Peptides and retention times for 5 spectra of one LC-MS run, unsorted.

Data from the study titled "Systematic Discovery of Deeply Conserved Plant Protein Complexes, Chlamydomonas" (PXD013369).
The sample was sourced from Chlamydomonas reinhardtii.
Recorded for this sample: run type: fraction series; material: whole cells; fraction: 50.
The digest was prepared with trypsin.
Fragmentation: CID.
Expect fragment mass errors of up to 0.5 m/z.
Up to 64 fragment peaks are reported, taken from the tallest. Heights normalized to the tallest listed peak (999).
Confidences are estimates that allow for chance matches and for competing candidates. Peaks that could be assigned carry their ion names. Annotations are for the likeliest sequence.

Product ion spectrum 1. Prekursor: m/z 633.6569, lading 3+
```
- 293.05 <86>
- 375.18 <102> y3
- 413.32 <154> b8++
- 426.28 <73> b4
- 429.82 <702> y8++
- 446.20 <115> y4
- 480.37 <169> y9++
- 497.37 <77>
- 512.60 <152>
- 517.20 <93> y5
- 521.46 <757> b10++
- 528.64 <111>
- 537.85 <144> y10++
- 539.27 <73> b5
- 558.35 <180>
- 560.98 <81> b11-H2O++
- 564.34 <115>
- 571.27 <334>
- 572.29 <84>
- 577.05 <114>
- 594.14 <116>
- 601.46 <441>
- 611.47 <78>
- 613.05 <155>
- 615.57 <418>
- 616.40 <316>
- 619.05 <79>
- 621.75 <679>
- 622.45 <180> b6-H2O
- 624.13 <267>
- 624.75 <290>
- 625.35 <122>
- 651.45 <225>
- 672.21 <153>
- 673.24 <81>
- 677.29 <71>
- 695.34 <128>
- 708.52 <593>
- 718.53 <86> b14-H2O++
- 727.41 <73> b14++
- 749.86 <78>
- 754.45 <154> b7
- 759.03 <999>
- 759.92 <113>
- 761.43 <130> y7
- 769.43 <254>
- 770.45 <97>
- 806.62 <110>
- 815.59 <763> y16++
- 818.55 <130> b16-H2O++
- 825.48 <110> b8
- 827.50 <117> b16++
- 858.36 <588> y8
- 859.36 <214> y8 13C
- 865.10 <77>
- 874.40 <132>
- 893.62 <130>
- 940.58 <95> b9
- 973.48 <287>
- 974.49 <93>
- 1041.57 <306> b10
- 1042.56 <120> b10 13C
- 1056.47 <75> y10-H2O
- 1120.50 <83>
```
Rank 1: RLGVLTNADTPEDAAEAR (99%)
RT (min): 33.3

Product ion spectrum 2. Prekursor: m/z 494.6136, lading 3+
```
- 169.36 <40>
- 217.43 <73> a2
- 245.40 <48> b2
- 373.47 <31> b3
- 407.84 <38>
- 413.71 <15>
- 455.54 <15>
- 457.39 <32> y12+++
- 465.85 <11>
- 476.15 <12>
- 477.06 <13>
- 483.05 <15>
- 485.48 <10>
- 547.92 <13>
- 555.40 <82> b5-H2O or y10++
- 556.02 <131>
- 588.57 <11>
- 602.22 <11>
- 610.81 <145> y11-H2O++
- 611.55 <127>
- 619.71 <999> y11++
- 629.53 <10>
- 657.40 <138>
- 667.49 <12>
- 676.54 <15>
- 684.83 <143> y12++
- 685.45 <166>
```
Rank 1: IMQISAHLAQNKK (99%)
RT (min): 19.4

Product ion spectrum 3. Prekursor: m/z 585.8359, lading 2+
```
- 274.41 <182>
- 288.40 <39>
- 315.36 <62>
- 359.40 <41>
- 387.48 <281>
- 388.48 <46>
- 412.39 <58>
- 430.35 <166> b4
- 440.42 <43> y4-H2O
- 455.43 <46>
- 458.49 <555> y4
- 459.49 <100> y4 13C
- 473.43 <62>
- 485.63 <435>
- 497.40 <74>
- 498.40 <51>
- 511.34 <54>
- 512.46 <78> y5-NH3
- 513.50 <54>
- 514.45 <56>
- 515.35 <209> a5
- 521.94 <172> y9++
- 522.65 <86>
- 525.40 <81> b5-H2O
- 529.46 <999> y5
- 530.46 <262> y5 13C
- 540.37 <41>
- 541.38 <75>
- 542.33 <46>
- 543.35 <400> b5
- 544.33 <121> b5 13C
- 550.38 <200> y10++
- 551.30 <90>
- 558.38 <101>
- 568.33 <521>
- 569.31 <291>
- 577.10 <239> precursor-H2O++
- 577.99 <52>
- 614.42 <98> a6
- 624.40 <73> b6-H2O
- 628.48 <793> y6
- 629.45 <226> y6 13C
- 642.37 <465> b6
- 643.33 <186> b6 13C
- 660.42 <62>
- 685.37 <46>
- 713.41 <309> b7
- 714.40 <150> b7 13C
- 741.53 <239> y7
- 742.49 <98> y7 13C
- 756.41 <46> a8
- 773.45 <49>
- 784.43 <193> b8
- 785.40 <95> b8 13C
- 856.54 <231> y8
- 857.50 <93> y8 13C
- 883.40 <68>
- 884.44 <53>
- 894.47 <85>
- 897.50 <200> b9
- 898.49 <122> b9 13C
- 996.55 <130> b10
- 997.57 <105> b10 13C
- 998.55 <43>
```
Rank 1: AGWDLVAALVR (99%)
RT (min): 57.2

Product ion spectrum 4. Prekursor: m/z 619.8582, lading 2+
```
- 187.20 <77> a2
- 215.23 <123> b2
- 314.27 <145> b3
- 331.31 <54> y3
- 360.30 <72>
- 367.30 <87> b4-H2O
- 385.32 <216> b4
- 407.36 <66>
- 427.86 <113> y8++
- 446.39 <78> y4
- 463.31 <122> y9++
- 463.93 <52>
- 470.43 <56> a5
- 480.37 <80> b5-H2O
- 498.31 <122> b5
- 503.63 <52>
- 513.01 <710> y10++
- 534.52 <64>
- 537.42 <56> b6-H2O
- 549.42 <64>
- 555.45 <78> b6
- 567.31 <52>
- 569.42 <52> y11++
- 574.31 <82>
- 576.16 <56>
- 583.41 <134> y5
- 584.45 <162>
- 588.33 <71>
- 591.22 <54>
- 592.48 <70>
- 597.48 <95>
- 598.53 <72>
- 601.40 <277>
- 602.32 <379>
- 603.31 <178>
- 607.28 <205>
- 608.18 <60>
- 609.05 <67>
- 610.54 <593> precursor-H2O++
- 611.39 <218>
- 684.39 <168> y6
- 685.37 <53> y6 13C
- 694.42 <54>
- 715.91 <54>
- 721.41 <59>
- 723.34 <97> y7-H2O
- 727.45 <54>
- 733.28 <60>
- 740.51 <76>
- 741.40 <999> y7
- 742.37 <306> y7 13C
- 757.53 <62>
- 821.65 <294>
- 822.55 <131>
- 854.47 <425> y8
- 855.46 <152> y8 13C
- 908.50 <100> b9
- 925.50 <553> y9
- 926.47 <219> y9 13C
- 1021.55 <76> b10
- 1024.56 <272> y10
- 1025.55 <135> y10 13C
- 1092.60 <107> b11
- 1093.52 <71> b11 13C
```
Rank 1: TLVAIGTHDLAK (99%)
RT (min): 31.2

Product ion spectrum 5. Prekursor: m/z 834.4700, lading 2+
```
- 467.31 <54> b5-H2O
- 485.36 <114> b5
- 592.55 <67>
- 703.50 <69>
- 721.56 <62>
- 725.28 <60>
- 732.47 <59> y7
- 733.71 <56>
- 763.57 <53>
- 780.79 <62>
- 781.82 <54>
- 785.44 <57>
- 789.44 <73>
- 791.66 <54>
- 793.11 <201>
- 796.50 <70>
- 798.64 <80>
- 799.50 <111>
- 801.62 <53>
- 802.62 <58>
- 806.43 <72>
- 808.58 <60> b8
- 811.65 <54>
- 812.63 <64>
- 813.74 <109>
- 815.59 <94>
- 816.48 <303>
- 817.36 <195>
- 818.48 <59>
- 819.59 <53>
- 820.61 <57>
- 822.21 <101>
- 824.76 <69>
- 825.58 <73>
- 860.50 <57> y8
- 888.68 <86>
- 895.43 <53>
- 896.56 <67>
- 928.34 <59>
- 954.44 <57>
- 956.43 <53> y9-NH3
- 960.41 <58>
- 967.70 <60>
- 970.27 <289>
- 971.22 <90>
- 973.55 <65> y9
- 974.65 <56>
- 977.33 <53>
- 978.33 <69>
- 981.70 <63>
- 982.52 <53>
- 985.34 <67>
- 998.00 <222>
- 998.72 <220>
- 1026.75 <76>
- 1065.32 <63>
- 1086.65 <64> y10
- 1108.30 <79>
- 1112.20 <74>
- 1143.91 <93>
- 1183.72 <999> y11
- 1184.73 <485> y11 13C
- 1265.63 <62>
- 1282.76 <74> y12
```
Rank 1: GQSLVPLLQDGNLVSK (99%)
RT (min): 51.9